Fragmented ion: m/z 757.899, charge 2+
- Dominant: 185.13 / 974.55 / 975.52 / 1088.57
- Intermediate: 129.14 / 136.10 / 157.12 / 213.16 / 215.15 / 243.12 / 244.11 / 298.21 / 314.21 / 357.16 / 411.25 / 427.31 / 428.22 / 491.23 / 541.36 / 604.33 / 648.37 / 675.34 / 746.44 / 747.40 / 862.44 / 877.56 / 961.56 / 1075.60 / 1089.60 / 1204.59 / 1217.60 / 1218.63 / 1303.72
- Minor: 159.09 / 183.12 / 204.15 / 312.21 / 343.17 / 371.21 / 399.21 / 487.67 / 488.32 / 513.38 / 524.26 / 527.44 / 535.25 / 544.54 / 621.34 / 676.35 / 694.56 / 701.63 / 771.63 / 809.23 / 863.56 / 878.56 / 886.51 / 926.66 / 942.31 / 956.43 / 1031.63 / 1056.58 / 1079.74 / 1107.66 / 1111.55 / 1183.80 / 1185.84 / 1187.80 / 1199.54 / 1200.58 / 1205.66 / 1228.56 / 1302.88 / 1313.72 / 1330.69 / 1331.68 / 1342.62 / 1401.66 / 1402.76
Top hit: LAIENPMAALSAEGK, confident
Modifications: none
Molecular formula: C65H111N17O22S
Theoretical neutral mass: 1513.7810 Da
Bond coverage: 12 of 14
From protein: Sal-like protein 4 (Sall4, Q8BX22)
Protein positions: 943-957
Taxon: Mus musculus
Stretches of unproven order: A12-E13, G14-K15
Peaks accounted for:
y1-H2O	129.14
a2	157.12
b2	185.13
y2	204.15
b3	298.21
a4	399.21
b4	427.31
y10++	487.67
y5	491.23
a5	513.38
b5-NH3	524.26
b5	541.36
y6	604.33
b6-NH3	621.34
y7	675.34
y7 isotope	676.35
y8	746.44
y8 isotope	747.40
y9	877.56
y9 isotope	878.56
y10-H2O	956.43
y10	974.55
y10 isotope	975.52
y11	1088.57
y11 isotope	1089.60
b11	1111.55
y12-H2O	1199.54
y12-NH3	1200.58
y12	1217.60
y12 isotope	1218.63
y13-NH3	1313.72
y13	1330.69
y13 isotope	1331.68
y14	1401.66

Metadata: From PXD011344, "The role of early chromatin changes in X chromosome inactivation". Organism: Mus musculus. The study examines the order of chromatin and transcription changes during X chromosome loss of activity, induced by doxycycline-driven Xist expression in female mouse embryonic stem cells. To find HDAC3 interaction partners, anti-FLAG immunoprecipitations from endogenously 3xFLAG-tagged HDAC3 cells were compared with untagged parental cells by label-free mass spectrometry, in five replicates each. Sample conditions: strain: TX1072 female embryonic stem cell line or derived clone; material: embryonic stem cell nuclear extract; extract: anti-FLAG immunoprecipitation, on-bead digest. The sample was digested using trypsin. Fragment spectra were generated by HCD and measured on Orbitrap Fusion. Expect fragment mass errors of up to 0.5 m/z.